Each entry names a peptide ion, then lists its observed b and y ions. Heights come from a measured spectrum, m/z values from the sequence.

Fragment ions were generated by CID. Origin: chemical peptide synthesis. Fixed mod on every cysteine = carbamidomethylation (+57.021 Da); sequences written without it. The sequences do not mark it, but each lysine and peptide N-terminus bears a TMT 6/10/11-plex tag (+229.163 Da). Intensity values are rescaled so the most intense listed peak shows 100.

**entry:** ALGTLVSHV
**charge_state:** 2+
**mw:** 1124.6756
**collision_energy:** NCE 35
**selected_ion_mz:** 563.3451
| M/Z | I | annotation |
| :-: | :-: | :-: |
| 871.545 | 100 | b7 |
| 784.513 | 98 | b6 |
| 504.806 | 65 | b8++ |
| 554.330 | 60 | y5 |
| 685.445 | 47 | b5 |
| 342.177 | 31 | y3 |
| 255.145 | 27 | y2 |
| 572.361 | 18 | b4 |
| 441.246 | 8 | y4 |
| 414.291 | 4 | b2 |
| 301.207 | 3 | b1 |
| 471.313 | 2 | b3 |
| 712.399 | 2 | y7 |
| 825.483 | 2 | y8 |

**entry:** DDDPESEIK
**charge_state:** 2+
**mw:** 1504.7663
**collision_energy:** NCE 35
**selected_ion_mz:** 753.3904
| M/Z | I | annotation |
| :-: | :-: | :-: |
| 575.251 | 100 | b3 |
| 931.530 | 96 | y6 |
| 460.224 | 17 | b2 |
| 705.434 | 11 | y4 |
| 1046.557 | 11 | y7 |
| 376.276 | 8 | y1 |
| 489.360 | 8 | y2 |
| 1017.421 | 6 | b7 |
| 801.346 | 5 | b5 |
| 345.197 | 4 | b1 |
| 1130.505 | 4 | b8 |
| 1161.584 | 3 | y8 |
| 618.402 | 2 | y3 |
| 834.477 | 1 | y5 |
| 888.378 | 1 | b6 |

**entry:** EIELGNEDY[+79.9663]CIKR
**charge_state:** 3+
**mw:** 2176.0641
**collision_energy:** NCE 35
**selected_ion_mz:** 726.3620
| M/Z | I | annotation |
| :-: | :-: | :-: |
| 524.764 | 100 | y5++ |
| 714.424 | 43 | b4 |
| 1129.557 | 36 | b8 |
| 601.339 | 33 | b3 |
| 909.937 | 29 | y12++ |
| 1001.984 | 27 | b12++ |
| 788.873 | 25 | y10++ |
| 703.820 | 22 | y8++ |
| 472.297 | 18 | b2 |
| 582.278 | 17 | y6++ |
| 359.213 | 16 | b1 |
| 1014.531 | 15 | b7 |
| 885.488 | 13 | b6 |
| 771.445 | 11 | b5 |
| 646.799 | 7 | y7++ |
| 732.331 | 5 | y9++ |
| 853.395 | 5 | y11++ |
| 403.249 | 4 | y4++ |
| 532.377 | 4 | y2 |
| 645.461 | 4 | y3 |
| 266.692 | 3 | y2++ |
| 1048.521 | 3 | y5 |
| 323.234 | 2 | y3++ |
| 805.492 | 2 | y4 |
| 1163.548 | 2 | y6 |
| 1292.591 | 1 | y7 |
| 1372.587 | 1 | b9 |